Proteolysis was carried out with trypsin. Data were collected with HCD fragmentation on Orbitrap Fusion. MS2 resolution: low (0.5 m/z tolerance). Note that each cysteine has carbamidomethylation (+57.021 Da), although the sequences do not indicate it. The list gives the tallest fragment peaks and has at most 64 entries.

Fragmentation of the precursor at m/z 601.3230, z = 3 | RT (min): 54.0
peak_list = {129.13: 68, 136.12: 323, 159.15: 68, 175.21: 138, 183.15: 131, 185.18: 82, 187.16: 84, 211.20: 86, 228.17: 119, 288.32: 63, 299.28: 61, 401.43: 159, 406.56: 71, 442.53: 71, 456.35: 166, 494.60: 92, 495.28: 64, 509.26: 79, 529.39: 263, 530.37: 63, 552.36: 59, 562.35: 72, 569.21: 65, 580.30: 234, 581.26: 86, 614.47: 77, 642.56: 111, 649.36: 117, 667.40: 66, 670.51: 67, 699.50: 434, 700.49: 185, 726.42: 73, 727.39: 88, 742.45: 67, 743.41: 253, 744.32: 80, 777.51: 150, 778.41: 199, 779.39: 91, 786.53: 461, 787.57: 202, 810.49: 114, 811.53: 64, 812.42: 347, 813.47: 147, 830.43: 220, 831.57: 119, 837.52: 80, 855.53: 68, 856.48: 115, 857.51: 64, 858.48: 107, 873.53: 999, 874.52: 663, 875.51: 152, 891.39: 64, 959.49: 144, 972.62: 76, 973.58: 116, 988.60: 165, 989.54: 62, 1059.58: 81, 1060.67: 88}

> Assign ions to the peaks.
175.21 = y1 +R | 288.32 = y2 +I | 401.43 = y3 +L | 529.39 = y4 +Q | 642.56 = y5 +I | 699.50 = y6 +G | 786.53 = y7 +S | 873.53 = y8 +S | 972.62 = y9 +V | 1059.58 = y10 +S | 509.26 = b6 | 580.30 = b7 +A | 743.41 = b8 +Y | 830.43 = b9 +S | 855.53 = y8-H2O | 856.48 = y8-NH3 | 562.35 = b7-H2O | 812.42 = b9-H2O | 456.35 = b10-H2O^2+ | 136.12 = imm(Y) | 581.26 = b7 isotope | 700.49 = y6 isotope | 744.32 = b8 isotope | 787.57 = y7 isotope | 813.47 = b9-H2O isotope | 831.57 = b9 isotope | 857.51 = y8-NH3 isotope | 874.52 = y8 isotope

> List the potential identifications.
GGHSLGAYSVSSGIQLIR (0.99)

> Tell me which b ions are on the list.
b6, b7, b8 and b9.